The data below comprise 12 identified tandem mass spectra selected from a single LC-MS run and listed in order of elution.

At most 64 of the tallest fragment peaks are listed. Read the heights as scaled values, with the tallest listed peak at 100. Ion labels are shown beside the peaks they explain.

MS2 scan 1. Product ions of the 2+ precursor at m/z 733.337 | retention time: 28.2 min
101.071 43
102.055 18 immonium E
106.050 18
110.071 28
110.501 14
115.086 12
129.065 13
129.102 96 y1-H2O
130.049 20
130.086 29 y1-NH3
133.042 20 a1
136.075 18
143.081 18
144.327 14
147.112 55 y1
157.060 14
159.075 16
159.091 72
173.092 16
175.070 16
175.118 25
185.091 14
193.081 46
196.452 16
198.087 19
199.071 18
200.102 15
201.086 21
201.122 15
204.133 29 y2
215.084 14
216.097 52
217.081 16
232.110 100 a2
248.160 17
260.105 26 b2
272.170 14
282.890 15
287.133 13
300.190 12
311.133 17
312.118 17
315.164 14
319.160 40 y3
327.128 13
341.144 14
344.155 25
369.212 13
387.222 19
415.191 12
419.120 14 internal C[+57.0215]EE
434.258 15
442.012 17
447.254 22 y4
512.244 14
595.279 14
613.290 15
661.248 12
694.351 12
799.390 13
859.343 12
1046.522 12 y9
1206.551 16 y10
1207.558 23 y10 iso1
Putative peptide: C[+57.0215]VC[+57.0215]EEELVKDGK, probability 0.99

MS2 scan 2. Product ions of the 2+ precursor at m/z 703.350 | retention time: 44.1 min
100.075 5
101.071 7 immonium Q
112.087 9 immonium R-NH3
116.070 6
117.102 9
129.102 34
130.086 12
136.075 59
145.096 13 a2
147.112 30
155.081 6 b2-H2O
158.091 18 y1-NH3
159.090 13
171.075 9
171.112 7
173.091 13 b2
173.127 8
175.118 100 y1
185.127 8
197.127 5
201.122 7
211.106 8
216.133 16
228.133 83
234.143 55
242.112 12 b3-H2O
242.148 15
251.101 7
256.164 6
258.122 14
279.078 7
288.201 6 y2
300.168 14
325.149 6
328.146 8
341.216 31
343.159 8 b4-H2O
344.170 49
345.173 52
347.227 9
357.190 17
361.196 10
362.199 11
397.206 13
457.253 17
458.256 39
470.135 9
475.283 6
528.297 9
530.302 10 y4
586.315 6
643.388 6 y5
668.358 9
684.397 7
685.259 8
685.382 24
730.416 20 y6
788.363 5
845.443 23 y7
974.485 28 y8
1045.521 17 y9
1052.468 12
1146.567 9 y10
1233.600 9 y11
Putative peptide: ATSTAEDSLNQIR, probability 0.99

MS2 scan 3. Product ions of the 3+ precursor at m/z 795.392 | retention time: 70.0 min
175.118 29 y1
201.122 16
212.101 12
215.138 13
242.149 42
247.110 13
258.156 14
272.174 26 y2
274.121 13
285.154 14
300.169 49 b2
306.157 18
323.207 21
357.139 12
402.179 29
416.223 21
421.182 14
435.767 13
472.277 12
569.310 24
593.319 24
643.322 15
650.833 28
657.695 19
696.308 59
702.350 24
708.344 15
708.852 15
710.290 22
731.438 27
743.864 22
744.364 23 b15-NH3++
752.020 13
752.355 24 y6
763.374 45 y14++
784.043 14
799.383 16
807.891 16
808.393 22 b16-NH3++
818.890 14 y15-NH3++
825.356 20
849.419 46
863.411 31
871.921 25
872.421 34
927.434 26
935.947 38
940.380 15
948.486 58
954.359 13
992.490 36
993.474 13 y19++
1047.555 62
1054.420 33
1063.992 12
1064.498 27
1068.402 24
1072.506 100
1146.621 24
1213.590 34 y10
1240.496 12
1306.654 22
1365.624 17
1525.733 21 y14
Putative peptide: LWVASSSQPGSAPVHQTEYSPR, probability 0.90

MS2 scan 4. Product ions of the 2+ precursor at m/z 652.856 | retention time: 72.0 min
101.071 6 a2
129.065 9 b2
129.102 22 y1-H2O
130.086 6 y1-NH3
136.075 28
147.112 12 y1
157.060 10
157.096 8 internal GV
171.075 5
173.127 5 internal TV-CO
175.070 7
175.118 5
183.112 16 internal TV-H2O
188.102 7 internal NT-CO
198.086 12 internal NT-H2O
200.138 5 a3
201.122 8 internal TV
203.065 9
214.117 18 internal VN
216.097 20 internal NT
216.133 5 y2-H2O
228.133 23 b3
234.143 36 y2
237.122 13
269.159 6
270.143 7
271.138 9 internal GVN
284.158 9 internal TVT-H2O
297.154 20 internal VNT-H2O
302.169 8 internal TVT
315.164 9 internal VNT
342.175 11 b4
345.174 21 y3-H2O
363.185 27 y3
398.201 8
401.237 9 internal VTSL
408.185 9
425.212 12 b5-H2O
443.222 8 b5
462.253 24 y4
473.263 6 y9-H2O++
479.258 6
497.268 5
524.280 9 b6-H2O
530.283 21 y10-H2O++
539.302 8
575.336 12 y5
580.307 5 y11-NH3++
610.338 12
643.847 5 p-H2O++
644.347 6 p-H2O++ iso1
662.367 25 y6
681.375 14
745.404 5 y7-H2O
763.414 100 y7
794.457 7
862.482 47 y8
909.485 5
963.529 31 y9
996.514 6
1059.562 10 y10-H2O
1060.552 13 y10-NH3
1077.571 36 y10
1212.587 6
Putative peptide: AGVNTVTSLVESK, probability 0.99
Probably mixed in: SDGGYTYDTSDLAALHNR/3 at m/z 652.63, with y1 175.118, b2 203.065, y4 539.302, y5 610.338, y6 681.375, y7 794.457, y8 909.485, y9 996.514, y11 1212.587

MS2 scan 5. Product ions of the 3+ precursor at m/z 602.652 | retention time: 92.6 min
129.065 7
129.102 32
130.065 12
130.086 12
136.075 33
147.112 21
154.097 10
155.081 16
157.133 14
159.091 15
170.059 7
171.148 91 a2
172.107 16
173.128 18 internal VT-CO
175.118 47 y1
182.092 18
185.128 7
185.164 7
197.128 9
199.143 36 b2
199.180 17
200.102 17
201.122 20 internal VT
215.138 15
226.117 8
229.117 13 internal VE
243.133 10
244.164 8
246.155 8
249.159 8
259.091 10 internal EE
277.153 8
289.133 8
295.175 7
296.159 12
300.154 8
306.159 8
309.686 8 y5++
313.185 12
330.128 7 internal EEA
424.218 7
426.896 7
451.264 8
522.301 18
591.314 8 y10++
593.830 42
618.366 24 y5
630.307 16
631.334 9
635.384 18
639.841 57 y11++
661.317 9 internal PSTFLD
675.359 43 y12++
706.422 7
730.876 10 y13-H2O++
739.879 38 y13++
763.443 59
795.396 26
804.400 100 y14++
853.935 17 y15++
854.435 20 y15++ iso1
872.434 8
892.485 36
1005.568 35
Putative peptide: VVEEAPSTFLDSVTRR, probability 0.99
Probably mixed in: QALEGALALYR/2 at m/z 602.84, with b2 200.102, b3 313.185, y3 451.264, y4 522.301, y5 635.384, y6 706.422, y7 763.443, y8 892.485, y9 1005.568

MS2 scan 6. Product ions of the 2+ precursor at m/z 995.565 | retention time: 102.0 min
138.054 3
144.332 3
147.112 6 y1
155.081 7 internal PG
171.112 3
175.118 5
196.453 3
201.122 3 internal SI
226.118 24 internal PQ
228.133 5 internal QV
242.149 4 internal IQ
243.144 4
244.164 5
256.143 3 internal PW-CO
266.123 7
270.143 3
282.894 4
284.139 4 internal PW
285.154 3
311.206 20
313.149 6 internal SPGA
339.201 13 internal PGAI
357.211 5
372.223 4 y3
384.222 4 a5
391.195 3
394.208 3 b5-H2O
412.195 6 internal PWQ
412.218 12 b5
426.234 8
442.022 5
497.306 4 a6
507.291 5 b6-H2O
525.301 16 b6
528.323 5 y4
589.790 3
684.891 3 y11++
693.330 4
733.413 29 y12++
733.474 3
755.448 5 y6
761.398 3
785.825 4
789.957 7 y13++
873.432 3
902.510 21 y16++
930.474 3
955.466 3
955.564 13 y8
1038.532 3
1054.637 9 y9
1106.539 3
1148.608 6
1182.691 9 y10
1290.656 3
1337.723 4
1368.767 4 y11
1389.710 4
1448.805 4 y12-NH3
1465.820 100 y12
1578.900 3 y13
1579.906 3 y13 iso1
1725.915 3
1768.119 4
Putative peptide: VSPGAIPWQVSIQVRPQK, probability 0.99

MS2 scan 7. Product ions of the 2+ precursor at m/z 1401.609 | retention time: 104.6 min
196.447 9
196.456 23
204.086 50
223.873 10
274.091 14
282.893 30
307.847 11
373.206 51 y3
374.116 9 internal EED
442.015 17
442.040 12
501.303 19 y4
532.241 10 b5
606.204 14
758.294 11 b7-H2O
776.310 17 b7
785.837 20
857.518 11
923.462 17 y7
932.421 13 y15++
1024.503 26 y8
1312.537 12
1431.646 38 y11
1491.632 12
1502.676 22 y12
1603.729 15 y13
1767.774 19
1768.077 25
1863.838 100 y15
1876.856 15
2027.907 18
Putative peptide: GLMTEEDYPYTAYEDTC[+57.0215]VYKPEK, probability 0.90

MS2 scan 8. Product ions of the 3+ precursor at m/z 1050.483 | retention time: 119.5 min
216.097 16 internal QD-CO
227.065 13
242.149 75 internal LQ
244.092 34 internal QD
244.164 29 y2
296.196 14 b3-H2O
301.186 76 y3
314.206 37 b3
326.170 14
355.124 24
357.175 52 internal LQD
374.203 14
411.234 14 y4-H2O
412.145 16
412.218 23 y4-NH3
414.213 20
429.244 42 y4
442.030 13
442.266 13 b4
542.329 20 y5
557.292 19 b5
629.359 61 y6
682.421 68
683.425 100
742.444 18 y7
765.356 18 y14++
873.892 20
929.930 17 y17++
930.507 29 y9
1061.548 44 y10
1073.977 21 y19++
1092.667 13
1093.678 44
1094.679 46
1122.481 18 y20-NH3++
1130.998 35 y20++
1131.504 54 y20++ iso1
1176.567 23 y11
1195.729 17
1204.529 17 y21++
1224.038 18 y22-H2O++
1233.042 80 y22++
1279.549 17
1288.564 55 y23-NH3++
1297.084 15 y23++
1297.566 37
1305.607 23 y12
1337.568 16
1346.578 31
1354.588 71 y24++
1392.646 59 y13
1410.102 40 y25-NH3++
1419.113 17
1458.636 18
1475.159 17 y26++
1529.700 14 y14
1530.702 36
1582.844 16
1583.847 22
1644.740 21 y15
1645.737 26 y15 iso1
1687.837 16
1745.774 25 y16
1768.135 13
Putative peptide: TVLQDQGFNC[+57.0215]QLTDHSEDMGMISIQGPK, probability 0.99

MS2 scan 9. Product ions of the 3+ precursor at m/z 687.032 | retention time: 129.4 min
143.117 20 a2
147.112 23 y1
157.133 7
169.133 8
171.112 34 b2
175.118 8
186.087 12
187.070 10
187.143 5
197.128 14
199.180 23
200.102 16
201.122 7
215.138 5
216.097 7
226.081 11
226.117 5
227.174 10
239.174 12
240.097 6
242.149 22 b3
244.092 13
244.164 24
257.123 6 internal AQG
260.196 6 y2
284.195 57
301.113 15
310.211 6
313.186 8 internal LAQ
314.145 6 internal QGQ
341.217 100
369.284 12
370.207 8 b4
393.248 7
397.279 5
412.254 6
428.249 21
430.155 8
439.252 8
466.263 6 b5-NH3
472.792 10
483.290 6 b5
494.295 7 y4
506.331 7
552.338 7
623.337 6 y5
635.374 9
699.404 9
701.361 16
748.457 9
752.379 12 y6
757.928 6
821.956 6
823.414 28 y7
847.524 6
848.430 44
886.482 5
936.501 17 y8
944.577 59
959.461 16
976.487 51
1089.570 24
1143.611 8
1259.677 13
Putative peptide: GLAQLAQGQQQLAEESFLK, probability 0.99

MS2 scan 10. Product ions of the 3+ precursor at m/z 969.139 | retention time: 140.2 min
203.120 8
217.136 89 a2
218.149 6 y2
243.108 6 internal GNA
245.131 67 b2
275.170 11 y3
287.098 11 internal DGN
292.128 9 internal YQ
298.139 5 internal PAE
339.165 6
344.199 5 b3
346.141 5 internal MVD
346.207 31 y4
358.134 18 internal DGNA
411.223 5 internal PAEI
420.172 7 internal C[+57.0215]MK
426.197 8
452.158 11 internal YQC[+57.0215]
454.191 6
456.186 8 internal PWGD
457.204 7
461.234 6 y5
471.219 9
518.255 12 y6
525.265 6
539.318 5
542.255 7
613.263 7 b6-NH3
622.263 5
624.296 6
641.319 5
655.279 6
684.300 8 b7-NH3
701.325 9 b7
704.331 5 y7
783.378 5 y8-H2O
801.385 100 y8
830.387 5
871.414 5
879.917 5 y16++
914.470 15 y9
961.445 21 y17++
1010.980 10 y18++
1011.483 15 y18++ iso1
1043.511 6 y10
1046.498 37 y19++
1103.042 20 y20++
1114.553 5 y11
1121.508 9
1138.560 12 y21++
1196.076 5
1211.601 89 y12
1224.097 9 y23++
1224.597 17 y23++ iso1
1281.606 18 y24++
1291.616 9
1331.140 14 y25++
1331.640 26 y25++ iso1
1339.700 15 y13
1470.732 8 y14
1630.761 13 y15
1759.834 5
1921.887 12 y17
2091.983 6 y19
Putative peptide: LMVDGNAIAVYQC[+57.0215]MKPAEIPWGDAGAK, probability 0.99

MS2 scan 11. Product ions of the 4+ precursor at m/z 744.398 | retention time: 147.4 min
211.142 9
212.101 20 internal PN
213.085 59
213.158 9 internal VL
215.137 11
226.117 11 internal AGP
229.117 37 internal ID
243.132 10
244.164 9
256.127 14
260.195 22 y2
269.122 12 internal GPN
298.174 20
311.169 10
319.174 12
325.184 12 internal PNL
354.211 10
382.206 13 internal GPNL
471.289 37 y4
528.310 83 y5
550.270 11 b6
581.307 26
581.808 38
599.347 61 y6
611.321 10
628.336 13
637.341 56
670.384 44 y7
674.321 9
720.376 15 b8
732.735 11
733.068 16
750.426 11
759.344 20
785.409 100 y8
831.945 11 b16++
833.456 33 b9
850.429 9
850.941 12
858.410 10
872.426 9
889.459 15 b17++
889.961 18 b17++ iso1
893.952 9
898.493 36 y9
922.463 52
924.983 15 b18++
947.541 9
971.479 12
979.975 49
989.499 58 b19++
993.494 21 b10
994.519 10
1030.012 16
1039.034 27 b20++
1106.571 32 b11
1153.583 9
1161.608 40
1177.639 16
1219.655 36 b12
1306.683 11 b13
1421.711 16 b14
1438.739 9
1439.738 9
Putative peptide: GVQGAHGLLC[+57.0215]LLSDKIDAEVLDAAGPNLK, probability 0.99

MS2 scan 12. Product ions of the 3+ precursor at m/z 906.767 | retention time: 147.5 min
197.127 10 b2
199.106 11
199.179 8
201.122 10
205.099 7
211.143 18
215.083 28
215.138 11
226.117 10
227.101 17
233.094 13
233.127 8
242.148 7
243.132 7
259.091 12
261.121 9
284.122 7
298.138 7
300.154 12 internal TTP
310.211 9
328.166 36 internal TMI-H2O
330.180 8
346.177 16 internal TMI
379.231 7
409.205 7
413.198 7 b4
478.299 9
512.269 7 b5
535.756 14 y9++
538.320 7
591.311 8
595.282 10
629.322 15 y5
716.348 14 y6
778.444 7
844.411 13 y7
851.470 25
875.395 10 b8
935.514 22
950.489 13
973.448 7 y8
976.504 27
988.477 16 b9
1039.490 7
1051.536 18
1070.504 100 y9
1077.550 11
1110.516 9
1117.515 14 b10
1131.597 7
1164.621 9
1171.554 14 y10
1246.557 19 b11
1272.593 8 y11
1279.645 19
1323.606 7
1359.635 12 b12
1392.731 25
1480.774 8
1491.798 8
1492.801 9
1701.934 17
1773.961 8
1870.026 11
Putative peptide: VPDTVMTMIEELSTTPEQSPEVER, probability 0.99

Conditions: Biological source: Sparus aurata. The protease used was trypsin. Acquired on Q Exactive.